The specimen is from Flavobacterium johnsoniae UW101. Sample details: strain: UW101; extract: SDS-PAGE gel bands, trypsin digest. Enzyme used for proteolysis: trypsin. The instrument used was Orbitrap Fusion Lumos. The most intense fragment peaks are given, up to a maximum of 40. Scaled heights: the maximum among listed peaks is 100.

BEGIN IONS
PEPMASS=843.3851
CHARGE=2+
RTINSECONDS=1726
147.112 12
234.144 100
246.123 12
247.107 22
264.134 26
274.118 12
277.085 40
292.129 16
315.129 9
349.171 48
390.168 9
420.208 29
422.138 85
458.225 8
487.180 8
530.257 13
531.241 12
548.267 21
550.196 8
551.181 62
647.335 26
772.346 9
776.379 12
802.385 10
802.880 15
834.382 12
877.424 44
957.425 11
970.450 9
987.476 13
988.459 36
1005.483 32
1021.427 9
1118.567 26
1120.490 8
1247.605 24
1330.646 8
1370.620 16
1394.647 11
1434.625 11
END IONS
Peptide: QYM[Oxidation]EIQTEVQAN[Deamidated]SK - very high
Formula: C70H112N18O28S | Calculated monoisotopic mass: 1684.7614 Da | Mass error: -3.4 ppm | Explained intensity: 87% | Cleavages seen: 12 of 13 | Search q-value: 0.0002 | Protein match: Hypothetical lipoprotein (Fjoh_4343, A5FBR6) | Protein positions: 163-176 | Residues whose order the peaks leave open: Q1-Y2
Interpreted peaks: y1 (147.112) | y2 (234.144) | a2 (264.134) | b2-H2O (274.118) | M[Oxidation]E internal (277.085) | b2 (292.129) | QAN[Deamidated] internal (315.129) | y3 (349.171) | M[Oxidation]EI internal (390.168) | y4 (420.208) | b3-NH3 (422.138) | QTEV internal (458.225) | y5-H2O (530.257) | y5-NH3 (531.241) | y5 (548.267) | b4-H2O (550.196) | b4-NH3 (551.181) | y6 (647.335) | y7 (776.379) | parent-H2O++ (834.382) | y8 (877.424) | y9-H2O (987.476) | y9-NH3 (988.459) | y9 (1005.483) | b8-H2O (1021.427) | y10 (1118.567) | b9-H2O (1120.490) | y11 (1247.605) | y12-CH4SO (1330.646) | y12 (1394.647) | b12-H2O (1434.625)